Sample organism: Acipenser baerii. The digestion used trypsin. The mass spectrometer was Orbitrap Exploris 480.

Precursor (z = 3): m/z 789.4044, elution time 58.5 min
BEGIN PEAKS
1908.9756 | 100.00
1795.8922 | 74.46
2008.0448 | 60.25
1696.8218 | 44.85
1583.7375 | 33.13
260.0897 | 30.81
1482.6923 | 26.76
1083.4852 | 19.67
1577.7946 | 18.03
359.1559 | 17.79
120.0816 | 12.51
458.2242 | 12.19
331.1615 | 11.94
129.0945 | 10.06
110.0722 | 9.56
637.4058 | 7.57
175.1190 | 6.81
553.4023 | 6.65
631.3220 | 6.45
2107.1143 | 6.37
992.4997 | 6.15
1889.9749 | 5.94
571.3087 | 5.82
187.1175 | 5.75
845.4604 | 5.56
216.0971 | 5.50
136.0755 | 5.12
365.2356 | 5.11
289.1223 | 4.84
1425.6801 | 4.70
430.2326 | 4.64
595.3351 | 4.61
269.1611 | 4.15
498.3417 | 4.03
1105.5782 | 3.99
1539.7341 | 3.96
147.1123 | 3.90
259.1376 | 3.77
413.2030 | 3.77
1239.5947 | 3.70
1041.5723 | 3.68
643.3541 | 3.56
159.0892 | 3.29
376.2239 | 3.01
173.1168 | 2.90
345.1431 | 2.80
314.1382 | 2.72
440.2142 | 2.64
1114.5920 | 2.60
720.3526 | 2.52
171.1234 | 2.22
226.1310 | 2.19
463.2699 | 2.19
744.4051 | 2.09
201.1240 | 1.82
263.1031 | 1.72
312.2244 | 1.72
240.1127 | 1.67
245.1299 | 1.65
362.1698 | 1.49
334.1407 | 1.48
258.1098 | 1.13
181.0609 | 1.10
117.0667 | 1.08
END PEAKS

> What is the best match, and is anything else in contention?
SGDVVIVLTGWRPGSGYTNTMR
Assignment confidence: 99%

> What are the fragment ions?
y1 at 175.1190, y10 at 1083.4852, y11 at 1239.5947, y12 at 1425.6801, y13 at 1482.6923, y14 at 1583.7375, y15 at 1696.8218, y16 at 1795.8922, y17 at 1908.9756, y18 at 2008.0448, y19 at 2107.1143, b3 at 260.0897, b4 at 359.1559, b5 at 458.2242, b6 at 571.3087, b5-H2O at 440.2142, a2 at 117.0667, a4 at 331.1615, a5 at 430.2326, int(TN) at 216.0971, immonium Y at 136.0755, immonium W at 159.0892